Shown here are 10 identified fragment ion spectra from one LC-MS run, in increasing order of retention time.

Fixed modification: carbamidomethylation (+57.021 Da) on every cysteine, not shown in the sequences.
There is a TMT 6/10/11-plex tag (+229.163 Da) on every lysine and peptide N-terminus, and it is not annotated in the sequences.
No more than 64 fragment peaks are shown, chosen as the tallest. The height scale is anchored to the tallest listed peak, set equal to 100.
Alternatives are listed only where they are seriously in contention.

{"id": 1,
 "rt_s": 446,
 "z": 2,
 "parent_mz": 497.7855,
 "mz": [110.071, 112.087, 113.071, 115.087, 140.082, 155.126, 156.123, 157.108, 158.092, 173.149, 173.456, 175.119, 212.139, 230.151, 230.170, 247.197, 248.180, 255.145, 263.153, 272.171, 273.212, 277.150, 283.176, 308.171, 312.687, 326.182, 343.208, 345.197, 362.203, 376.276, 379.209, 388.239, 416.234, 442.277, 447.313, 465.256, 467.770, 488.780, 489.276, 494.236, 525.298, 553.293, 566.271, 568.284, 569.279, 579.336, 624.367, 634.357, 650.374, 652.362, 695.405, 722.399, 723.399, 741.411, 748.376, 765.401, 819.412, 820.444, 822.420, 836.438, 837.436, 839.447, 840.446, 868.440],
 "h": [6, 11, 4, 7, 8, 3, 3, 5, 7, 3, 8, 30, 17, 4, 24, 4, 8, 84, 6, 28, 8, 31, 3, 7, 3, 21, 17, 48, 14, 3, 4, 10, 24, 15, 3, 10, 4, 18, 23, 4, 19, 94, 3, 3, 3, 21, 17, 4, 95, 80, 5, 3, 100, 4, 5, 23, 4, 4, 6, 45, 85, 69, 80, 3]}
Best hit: DAHVAPR
Probability: 0.99
Monoisotopic mass: 993.5559 Da
Precursor mass error: +0.6 ppm
Species: Homo sapiens
Residues whose order the peaks leave open: none
Labelled peaks:
110.071: imm(H)
112.087: imm(R-NH3)
157.108: y1-H2O
158.092: y1-NH3
175.119: y1
230.170: intact tag
255.145: y2-NH3
272.171: y2
308.171: int. AHV
326.182: y3-NH3
343.208: y3
345.197: b1
362.203: b5++
379.209: int. AHVA
388.239: a2
416.234: b2
442.277: y4
488.780: parent-H2O++
489.276: parent-NH3++
525.298: a3
553.293: b3
579.336: y5
624.367: a4
634.357: b4-H2O
650.374: y6
652.362: b4
695.405: a5
723.399: b5
820.444: b6

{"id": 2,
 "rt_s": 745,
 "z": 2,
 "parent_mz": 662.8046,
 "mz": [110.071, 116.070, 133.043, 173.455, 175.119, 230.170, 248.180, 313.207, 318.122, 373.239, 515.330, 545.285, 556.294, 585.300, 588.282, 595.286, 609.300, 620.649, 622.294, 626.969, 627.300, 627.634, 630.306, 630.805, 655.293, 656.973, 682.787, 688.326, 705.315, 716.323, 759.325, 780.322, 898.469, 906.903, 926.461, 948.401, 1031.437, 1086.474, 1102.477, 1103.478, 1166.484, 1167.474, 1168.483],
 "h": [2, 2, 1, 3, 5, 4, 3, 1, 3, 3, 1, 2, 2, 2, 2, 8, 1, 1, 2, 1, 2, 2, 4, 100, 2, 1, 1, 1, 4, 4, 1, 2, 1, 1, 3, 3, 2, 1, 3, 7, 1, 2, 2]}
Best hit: M[Oxidation]NECPICR
Probability: 0.90
Monoisotopic mass: 1323.5937 Da
Precursor mass error: +0.7 ppm
Species: Homo sapiens
Residues whose order the peaks leave open: N2-E3, P5-C7
Labelled peaks:
133.043: imm(C(cam))
175.119: y1
230.170: intact tag
318.122: y2-NH3
545.285: y4
556.294: b3-CH4SO
630.805: parent-CH4SO++
705.315: y5
716.323: b4-CH4SO
780.322: b4
926.461: b6-CH4SO
948.401: y7

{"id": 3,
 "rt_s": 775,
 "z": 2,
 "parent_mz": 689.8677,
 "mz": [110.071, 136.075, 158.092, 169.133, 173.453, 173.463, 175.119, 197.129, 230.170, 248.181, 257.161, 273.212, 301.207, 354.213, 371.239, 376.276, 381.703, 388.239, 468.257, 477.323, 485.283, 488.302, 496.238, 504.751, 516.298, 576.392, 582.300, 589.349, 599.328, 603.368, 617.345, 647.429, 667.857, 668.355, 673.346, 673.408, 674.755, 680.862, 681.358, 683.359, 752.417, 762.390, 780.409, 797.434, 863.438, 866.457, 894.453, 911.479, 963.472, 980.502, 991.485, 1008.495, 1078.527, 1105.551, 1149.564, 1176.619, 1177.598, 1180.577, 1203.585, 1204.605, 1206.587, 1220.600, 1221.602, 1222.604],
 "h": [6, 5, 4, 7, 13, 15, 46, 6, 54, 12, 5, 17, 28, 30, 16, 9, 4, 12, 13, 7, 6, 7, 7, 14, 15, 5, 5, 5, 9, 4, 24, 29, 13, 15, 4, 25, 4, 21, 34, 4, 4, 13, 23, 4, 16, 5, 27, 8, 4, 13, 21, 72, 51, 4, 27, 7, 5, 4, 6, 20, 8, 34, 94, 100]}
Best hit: ASQTYNNPVR
Probability: 0.99
Monoisotopic mass: 1377.7204 Da
Precursor mass error: +0.3 ppm
Species: Homo sapiens
Residues whose order the peaks leave open: none
Labelled peaks:
136.075: imm(Y)
158.092: y1-NH3
169.133: int. PV-CO
175.119: y1
197.129: int. PV
230.170: intact tag
257.161: y2-NH3
273.212: a1
301.207: b1
354.213: y3-NH3
371.239: y3
388.239: b2
468.257: y4-NH3
485.283: y4
488.302: a3
516.298: b3
582.300: y5-NH3
589.349: a4
599.328: y5
617.345: b4
680.862: parent-H2O++
681.358: parent-NH3++
752.417: a5
762.390: y6
780.409: b5
863.438: y7
866.457: a6
894.453: b6
980.502: a7
1008.495: b7
1078.527: y9
1105.551: b8
1176.619: a9
1204.605: b9

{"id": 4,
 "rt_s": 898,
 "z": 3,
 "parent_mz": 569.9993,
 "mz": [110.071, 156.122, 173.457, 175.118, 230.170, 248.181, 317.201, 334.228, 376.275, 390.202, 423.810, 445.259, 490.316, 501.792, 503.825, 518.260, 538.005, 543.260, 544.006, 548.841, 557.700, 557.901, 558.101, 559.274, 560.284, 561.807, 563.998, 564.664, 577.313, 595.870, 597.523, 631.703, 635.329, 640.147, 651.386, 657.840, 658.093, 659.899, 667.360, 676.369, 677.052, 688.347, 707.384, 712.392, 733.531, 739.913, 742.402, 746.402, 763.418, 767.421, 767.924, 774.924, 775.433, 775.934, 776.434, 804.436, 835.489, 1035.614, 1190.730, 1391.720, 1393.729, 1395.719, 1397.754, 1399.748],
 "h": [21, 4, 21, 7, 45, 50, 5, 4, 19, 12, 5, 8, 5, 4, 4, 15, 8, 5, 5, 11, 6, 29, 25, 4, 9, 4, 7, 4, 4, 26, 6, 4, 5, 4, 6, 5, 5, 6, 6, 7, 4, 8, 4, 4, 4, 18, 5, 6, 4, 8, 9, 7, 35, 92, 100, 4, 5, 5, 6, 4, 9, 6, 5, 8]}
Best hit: CQPSCLKK
Probability: 0.90
Monoisotopic mass: 1706.9780 Da
Precursor mass error: -1.1 ppm
Species: Homo sapiens
Residues whose order the peaks leave open: P3-S4
Labelled peaks:
230.170: intact tag
376.275: y1
390.202: b1
423.810: y3++
503.825: y4++
518.260: b2
563.998: parent-H2O+++
595.870: y6++
651.386: y7-NH3++
659.899: y7++
733.531: y2
1190.730: y6

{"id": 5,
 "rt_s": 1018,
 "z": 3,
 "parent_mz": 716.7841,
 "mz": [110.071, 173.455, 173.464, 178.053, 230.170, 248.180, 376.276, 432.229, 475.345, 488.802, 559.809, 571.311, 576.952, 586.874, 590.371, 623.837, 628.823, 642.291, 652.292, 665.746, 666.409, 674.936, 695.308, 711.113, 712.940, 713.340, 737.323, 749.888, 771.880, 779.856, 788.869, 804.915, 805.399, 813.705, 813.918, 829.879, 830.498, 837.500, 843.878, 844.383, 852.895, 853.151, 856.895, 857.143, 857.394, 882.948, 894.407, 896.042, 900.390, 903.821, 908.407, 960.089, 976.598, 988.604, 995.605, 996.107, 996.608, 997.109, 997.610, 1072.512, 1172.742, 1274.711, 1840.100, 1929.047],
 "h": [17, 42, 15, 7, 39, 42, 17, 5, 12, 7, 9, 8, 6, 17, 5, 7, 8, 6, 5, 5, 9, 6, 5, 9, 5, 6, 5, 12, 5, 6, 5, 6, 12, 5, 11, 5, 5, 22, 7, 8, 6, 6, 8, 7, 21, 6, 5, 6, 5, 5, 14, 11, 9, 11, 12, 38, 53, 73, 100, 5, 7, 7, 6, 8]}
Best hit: NKFGAPQKDVK
Probability: 0.90
Monoisotopic mass: 2147.3238 Da
Precursor mass error: +3.1 ppm
Species: Homo sapiens
Residues whose order the peaks leave open: N1-A5, P6-K8
Labelled peaks:
230.170: intact tag
376.276: y1
475.345: y2
488.802: b5++
586.874: y6++
590.371: y3
837.500: b9++
976.598: b5
1172.742: y6

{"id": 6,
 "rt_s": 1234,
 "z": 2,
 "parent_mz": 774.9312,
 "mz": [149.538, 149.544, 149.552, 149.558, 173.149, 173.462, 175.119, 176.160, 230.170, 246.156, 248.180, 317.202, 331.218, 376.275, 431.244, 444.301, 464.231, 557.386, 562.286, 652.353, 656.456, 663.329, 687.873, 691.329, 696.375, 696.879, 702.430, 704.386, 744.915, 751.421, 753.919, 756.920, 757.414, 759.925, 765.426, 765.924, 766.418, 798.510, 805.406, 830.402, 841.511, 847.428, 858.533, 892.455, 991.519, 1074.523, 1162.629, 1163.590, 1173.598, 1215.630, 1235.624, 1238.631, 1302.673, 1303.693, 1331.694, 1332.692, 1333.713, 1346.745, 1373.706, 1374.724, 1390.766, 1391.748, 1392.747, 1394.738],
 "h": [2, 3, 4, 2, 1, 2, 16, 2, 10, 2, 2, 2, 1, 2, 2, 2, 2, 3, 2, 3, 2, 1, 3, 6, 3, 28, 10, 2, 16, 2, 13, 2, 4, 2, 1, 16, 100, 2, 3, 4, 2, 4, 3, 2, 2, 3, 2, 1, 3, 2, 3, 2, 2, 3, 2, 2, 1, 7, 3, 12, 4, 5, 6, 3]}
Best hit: SGGMERPFVLAR
Probability: 0.99
Monoisotopic mass: 1547.8445 Da
Precursor mass error: +2.1 ppm
Species: Homo sapiens
Residues whose order the peaks leave open: P7-L10
Labelled peaks:
175.119: y1
230.170: intact tag
246.156: y2
317.202: b1
431.244: b3
464.231: b7-NH3++
562.286: b4
652.353: b10++
663.329: a5
687.873: b11++
691.329: b5
702.430: y6
765.924: parent-H2O++
766.418: parent-NH3++
830.402: b6-NH3
841.511: y7-NH3
847.428: b6
858.533: y7
1074.523: b8-NH3
1173.598: b9-NH3
1215.630: y11-NH3
1303.693: b10
Likely interfering peptide: TLLVNCQNK, 2+, precursor 774.45. Ions: y1 376.275, b2 444.301, b3 557.386, b4 656.456, y5 892.455, y6 991.519

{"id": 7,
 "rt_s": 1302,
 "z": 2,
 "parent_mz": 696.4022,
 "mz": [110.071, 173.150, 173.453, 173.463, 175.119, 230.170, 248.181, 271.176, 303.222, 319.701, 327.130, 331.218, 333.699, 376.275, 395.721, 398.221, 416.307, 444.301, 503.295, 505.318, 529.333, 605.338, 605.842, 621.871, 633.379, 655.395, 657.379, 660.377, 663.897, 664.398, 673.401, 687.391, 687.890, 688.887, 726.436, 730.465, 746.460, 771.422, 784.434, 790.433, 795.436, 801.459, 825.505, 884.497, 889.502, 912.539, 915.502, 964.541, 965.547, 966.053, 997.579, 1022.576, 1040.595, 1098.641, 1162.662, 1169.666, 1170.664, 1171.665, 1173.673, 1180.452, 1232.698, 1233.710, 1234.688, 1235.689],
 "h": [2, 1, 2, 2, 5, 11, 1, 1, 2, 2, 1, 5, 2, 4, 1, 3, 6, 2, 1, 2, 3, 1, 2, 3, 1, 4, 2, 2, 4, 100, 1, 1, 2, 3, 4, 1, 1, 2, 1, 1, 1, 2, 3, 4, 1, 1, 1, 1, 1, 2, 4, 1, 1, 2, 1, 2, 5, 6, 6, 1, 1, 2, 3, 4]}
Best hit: TIM[Oxidation]QAVSQIR
Probability: 0.90
Monoisotopic mass: 1390.7805 Da
Precursor mass error: +6.7 ppm
Species: Homo sapiens
Residues whose order the peaks leave open: S7-I9
Labelled peaks:
175.119: y1
230.170: intact tag
271.176: y2-NH3
303.222: a1
331.218: b1
416.307: a2
444.301: b2
503.295: y4
655.395: y6-H2O
664.398: parent-CH4SO++
673.401: y6
687.391: parent-H2O++
687.890: parent-NH3++
726.436: b5-CH4SO
784.434: y7-NH3
790.433: b5
801.459: y7
825.505: b6-CH4SO
884.497: y8-CH4SO
889.502: b6
912.539: b7-CH4SO
997.579: y9-CH4SO
1040.595: b8-CH4SO

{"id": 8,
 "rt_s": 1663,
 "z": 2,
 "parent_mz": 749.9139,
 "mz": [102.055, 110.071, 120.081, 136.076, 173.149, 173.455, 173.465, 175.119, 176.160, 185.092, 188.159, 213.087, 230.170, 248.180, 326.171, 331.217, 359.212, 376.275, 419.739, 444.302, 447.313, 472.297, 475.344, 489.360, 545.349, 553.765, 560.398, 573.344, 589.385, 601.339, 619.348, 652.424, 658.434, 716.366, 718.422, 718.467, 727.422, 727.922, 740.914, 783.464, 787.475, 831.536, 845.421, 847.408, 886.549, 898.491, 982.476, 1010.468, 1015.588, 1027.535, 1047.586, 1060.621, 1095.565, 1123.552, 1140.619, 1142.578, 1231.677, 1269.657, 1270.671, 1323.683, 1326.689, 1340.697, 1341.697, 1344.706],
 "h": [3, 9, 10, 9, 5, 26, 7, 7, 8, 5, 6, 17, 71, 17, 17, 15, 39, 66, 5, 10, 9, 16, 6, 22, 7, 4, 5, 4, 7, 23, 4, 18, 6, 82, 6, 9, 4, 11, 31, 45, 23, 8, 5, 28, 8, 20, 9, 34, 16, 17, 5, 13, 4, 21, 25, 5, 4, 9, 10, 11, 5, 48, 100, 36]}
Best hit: ELEDMYLK
Probability: 0.99
Monoisotopic mass: 1497.8155 Da
Precursor mass error: -1.5 ppm
Species: Homo sapiens
Residues whose order the peaks leave open: none
Labelled peaks:
102.055: imm(E)
136.076: imm(Y)
230.170: intact tag
331.217: a1
359.212: b1
376.275: y1
444.302: a2
472.297: b2
489.360: y2
573.344: a3
601.339: b3
652.424: y3
716.366: b4
740.914: parent-H2O++
783.464: y4
847.408: b5
898.491: y5
982.476: a6
1010.468: b6
1027.535: y6
1095.565: a7
1123.552: b7
1140.619: y7

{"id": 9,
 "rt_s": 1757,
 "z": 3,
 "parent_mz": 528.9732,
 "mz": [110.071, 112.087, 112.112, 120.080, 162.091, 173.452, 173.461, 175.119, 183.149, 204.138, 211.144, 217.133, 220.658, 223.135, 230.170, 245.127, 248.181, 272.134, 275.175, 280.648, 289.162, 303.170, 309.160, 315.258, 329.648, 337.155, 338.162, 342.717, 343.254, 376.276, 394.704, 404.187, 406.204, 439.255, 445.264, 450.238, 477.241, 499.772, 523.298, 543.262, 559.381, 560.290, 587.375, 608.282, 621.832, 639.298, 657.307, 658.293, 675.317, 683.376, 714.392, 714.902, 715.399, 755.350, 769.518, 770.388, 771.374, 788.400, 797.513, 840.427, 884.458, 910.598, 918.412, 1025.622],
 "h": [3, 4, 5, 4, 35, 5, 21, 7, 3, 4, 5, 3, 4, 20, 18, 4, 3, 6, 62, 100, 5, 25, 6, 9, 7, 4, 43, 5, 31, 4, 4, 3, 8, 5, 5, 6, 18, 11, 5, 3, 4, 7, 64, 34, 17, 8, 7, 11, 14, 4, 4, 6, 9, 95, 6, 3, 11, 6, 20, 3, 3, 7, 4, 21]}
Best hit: LPFPIIDDRNR
Probability: 0.99
Monoisotopic mass: 1583.8987 Da
Precursor mass error: -0.6 ppm
Species: Homo sapiens
Residues whose order the peaks leave open: P2-F3, P4-I5
Labelled peaks:
112.087: imm(R-NH3)
120.080: imm(F)
175.119: y1
183.149: int. PI-CO
211.144: int. PI
217.133: int. PF-CO
223.135: y3++
230.170: intact tag
245.127: int. PF
272.134: y2-NH3
280.648: y4++
289.162: y2
315.258: a1
329.648: y5-NH3++
338.162: y5++
343.254: b1
394.704: y6++
439.255: int. PIID
445.264: y3
499.772: y8++
523.298: parent-NH3+++
543.262: y4-NH3
559.381: a3
560.290: y4
587.375: b3
621.832: y10++
657.307: y5-H2O
658.293: y5-NH3
675.317: y5
683.376: int. PFPIID
769.518: a5
770.388: y6-H2O
771.374: y6-NH3
788.400: y6
797.513: b5
884.458: y7-NH3
910.598: b6
1025.622: b7

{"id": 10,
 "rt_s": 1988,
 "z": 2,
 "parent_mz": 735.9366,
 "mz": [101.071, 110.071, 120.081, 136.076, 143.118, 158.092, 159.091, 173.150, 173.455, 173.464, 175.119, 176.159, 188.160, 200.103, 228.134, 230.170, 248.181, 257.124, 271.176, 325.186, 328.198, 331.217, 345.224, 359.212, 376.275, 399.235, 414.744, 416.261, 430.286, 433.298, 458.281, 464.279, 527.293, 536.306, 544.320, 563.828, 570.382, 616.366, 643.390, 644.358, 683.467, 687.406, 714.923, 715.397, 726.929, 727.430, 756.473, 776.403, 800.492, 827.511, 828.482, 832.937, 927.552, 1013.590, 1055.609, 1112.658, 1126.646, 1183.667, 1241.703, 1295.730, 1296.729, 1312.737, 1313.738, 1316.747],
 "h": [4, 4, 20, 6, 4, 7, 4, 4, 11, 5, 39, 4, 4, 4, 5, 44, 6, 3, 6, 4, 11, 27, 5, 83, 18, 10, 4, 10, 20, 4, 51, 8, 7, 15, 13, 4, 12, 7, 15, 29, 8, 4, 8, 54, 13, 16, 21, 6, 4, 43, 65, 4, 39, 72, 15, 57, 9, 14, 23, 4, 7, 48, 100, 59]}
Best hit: EVWALVQAGIR
Probability: 0.99
Monoisotopic mass: 1469.8557 Da
Precursor mass error: +2.0 ppm
Species: Homo sapiens
Residues whose order the peaks leave open: none
Labelled peaks:
101.071: imm(Q)
158.092: y1-NH3
159.091: imm(W)
175.119: y1
200.103: int. QA
228.134: int. VQ
230.170: intact tag
257.124: int. QAG
271.176: y2-NH3
328.198: y3-NH3
331.217: a1
345.224: y3
359.212: b1
399.235: y4-NH3
416.261: y4
430.286: a2
458.281: b2
527.293: y5-NH3
544.320: y5
616.366: a3
643.390: y6
644.358: b3
687.406: a4
715.397: b4
726.929: parent-H2O++
727.430: parent-H2O++ iso1
756.473: y7
800.492: a5
827.511: y8
828.482: b5
927.552: b6
1013.590: y9
1055.609: b7
1112.658: y10
1126.646: b8
1183.667: b9

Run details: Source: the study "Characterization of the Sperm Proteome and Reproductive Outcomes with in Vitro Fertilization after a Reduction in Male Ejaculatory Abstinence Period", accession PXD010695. Source organism: Homo sapiens. Proteins were cut into peptides with trypsin. Acquisition: HCD on Orbitrap Fusion.